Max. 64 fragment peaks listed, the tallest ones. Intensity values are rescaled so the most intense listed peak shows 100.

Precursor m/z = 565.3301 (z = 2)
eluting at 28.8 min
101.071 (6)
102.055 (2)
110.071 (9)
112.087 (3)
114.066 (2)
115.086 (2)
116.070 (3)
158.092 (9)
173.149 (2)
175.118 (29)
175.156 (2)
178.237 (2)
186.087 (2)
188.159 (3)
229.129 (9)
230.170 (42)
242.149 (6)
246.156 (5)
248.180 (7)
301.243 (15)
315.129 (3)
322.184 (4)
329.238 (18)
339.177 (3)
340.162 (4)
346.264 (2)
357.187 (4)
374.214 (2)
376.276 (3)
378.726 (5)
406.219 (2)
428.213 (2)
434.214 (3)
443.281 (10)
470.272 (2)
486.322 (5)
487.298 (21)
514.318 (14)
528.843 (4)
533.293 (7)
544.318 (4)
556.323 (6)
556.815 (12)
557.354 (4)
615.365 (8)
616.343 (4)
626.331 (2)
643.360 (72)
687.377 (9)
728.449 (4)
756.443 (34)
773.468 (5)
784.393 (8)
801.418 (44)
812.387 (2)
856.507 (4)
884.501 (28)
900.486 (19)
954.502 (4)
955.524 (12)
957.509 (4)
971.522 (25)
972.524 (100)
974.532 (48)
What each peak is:
m/z 175.118: y1 +R
m/z 246.156: y2 +A
m/z 374.214: y3 +Q
m/z 487.298: y4 +L
m/z 616.343: y5 +E
m/z 687.377: y6 +A
m/z 801.418: y7 +N
m/z 329.238: b1 +(+229.16)-V
m/z 443.281: b2 +N
m/z 514.318: b3 +A
m/z 643.360: b4 +E
m/z 756.443: b5 +L
m/z 884.501: b6 +Q
m/z 158.092: y1-NH3
m/z 229.129: y2-NH3
m/z 357.187: y3-NH3
m/z 470.272: y4-NH3
m/z 784.393: y7-NH3
m/z 626.331: b4-NH3
m/z 301.243: a1
m/z 486.322: a3
m/z 615.365: a4
m/z 728.449: a5
m/z 856.507: a6
m/z 556.323: precursor-H2O++
m/z 556.815: precursor-NH3++
m/z 186.087: NA internal
m/z 242.149: LQ internal
m/z 315.129: NAE internal
m/z 428.213: NAEL internal
m/z 101.071: immonium Q
m/z 102.055: immonium E
m/z 112.087: immonium R-NH3
m/z 230.170: tag ion
Plausible peptides:
#1 (+229.16)-VNAELQAR (prob. 0.99)
PTMs: a TMT 6/10/11-plex tag on the N-terminus | Chemical formula: C45[13C]4H85N14[15N]O15 | Theoretical neutral mass: 1128.6454 Da | Matched intensity: 60% | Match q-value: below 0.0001 | Observed mass: 1128.646 Da

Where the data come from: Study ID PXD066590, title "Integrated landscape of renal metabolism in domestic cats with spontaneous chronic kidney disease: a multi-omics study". Origin (species): Felis catus. Proteolytic enzyme: trypsin. Acquired on Orbitrap Fusion Lumos.